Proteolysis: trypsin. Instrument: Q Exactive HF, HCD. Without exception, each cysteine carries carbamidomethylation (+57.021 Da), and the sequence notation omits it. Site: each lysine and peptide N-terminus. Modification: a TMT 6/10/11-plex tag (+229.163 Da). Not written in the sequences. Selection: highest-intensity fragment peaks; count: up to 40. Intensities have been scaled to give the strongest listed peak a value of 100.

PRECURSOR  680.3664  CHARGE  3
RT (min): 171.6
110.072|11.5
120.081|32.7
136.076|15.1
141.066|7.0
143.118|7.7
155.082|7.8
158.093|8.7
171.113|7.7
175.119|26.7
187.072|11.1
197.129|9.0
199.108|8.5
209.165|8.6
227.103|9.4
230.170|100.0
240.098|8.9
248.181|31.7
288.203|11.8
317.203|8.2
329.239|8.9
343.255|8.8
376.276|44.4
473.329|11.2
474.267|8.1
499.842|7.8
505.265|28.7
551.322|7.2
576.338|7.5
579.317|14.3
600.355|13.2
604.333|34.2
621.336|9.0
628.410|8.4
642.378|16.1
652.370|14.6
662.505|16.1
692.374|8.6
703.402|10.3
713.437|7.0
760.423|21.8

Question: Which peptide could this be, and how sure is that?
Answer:
1) SGMVVGLGTGSTAAFAVER [99%]

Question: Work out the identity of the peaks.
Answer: 230.170 whole tag, 604.333 b(4), 120.081 immonium F, 505.265 b(3), 175.119 y(1), 760.423 b(6), 703.402 b(5), 621.336 y(5), 158.093 y(1)-NH3, 692.374 y(6), 317.203 b(1), 474.267 y(4), 576.338 a(4)